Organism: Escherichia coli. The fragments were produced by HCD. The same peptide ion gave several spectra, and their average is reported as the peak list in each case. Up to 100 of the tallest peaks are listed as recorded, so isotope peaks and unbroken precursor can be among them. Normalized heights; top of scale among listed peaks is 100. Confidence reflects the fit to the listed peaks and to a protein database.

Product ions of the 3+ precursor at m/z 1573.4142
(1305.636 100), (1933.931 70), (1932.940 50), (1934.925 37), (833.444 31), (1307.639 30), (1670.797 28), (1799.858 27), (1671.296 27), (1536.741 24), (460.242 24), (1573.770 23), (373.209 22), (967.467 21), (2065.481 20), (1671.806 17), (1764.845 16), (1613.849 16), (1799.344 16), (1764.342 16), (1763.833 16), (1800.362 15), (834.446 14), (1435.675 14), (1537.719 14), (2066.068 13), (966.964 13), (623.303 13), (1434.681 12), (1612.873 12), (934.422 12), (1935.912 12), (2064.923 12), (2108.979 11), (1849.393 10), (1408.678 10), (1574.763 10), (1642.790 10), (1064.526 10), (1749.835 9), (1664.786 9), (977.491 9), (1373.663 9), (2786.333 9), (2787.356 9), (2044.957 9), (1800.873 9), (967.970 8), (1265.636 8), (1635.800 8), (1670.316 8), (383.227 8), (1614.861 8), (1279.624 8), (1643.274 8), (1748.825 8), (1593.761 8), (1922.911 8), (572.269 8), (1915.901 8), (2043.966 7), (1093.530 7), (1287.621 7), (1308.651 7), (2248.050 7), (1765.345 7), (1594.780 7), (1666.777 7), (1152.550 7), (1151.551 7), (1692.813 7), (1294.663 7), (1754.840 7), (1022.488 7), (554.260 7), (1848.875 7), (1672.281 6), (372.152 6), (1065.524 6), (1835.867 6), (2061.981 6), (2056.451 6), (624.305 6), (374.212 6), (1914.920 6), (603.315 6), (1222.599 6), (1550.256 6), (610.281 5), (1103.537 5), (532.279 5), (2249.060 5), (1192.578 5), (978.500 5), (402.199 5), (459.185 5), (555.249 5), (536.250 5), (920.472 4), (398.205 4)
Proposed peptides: {"ISNSTSPTSFVAWGGGAGTTHLN[Deamidated]VQWQPSGGVTEPGSSGSPIYSPEK": 0.85}
Formula: C207H309N55O72
Theoretical neutral mass: 4717.2209 Da
Intensity explained: 69%
Stretches of unproven order: I1-S4, T5-F10, G15-Q27, G30-T33, P35-G36, P41-I42, P45-K47
Annotation: 373.209 y3, 374.212 internal PIY, 398.205 internal PSGGV, 402.199 b4, 460.242 y4, 532.279 internal PTSFV, 572.269 b6-H2O, 603.315 internal PTSFVA, 623.303 y5, 624.305 y5 13C, 833.444 y7, 834.446 y7 13C, 920.472 y8, 966.964 y20^2, 967.467 y20^2 13C, 967.970 y20^2 13C2, 977.491 y9, 978.500 y9 13C, 1022.488 b10, 1064.526 y10, 1065.524 y10 13C, 1103.537 b11-H2O, 1151.551 y11, 1152.550 y11 13C, 1192.578 b12, 1287.621 y13-H2O, 1305.636 y13, 1434.681 y14, 1435.675 b14, 1642.790 b33^2, 1643.274 b33^2 13C, 1670.797 y34^2, 1671.296 y34^2 13C, 1671.806 y34^2 13C2, 1672.281 y34^2 13C3, 1748.825 y18, 1749.835 y18 13C, 1754.840 y35-H2O^2, 1763.833 y35^2, 1764.342 y35^2 13C, 1764.845 y35^2 13C2, 1765.345 y35^2 13C3, 1799.344 y36^2, 1799.858 y36^2 13C, 1800.362 y36^2 13C2, 1800.873 y36^2 13C3, 1835.867 y19, 1848.875 y37^2, 1849.393 y37^2 13C, 1914.920 y20-H2O, 1915.901 y20-NH3, 1932.940 y20, 1933.931 y20 13C, 1934.925 y20 13C2, 1935.912 y20 13C3, 2043.966 y21-NH3, 2044.957 y21-NH3 13C, 2056.451 y41-NH3^2, 2786.333 b27, 2787.356 b27 13C